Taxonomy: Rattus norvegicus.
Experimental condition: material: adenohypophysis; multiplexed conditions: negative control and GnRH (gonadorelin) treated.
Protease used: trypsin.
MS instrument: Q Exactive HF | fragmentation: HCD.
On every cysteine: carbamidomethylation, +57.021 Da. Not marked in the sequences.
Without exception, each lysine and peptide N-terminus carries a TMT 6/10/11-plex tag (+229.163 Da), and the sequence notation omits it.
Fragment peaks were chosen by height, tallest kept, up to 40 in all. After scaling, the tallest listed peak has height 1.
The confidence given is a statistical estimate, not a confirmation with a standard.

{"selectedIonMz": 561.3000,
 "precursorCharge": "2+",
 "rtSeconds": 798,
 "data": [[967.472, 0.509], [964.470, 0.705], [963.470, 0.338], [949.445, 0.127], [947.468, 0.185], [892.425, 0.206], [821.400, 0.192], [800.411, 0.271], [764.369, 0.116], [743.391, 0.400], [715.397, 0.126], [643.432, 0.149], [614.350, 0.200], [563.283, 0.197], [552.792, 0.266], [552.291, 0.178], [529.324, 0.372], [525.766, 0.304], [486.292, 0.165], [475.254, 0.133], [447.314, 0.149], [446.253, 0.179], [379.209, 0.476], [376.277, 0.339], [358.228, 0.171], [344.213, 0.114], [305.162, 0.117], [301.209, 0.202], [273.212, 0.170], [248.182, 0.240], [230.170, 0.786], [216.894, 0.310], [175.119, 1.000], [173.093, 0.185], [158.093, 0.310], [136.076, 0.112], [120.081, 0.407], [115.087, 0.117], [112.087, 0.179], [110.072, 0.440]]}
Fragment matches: 175.12 -> y1 +R | 379.21 -> y3 +GF | 764.37 -> y6 +QQE | 821.40 -> y7 +G | 301.21 -> b1 +A | 358.23 -> b2 +G | 486.29 -> b3 +Q | 614.35 -> b4 +Q | 743.39 -> b5 +E | 800.41 -> b6 +G | 947.47 -> b7 +F | 158.09 -> y1-17 | 305.16 -> y2-17 | 273.21 -> a1 | 715.40 -> a5 | 552.29 -> precursor-18^2 | 552.79 -> precursor-17^2 | 112.09 -> R-17 immonium | 120.08 -> F immonium | 230.17 -> intact tag
ID: AGQQEGFR [99%]
Mods: only the fixed ones; Calculated mass: 1120.5828 Da; Precursor mass error: +2.3 ppm; Matched intensity: 53%; Bond coverage: 7 of 7; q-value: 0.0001; Precursor neutral mass: 1120.585 Da; Residues whose order the peaks leave open: none